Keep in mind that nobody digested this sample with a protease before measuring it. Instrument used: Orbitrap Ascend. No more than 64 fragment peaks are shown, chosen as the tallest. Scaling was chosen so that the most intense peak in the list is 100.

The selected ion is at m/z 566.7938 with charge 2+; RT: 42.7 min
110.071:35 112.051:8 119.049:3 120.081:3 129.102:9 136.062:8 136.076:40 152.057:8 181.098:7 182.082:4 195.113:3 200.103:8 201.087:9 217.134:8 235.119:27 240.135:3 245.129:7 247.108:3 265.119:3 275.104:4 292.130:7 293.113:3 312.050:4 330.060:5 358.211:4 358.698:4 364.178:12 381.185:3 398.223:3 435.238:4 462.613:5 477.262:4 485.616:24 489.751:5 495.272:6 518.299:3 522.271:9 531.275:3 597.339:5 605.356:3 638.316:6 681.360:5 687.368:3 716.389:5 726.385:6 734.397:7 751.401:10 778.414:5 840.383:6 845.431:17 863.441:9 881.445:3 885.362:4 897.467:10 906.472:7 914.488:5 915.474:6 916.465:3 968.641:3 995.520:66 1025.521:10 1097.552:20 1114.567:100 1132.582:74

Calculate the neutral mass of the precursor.
A neutral mass of 1131.573 Da follows from (m/z − 1.00728) × 2.

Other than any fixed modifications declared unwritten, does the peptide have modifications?
No, nothing to report.

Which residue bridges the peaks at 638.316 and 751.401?
Measured gap 113.085 versus residue mass 113.084: a match to leucine or isoleucine (L/I).

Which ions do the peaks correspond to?
110.071: imm H; 120.081: imm F; 136.076: imm Y; 200.103: y2-H2O; 201.087: y2-NH3; 235.119: b2; 358.211: internal PFI; 364.178: b3-H2O; 477.262: b4-H2O; 489.751: y8-NH3(2+); 495.272: b4; 518.299: internal FIKE; 522.271: b8(2+); 605.356: b5-H2O; 638.316: y5; 734.397: b6-H2O; 751.401: y6; 778.414: internal PFIKEY; 881.445: y7-NH3; 897.467: b7-H2O; 915.474: b7; 995.520: y8; 1025.521: b8-H2O; 1132.582: precursor

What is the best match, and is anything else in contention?
HPFIKEYQA
Match probability: 0.99

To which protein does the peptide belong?
Coatomer subunit epsilon (COPE, O14579), residues 284 to 292.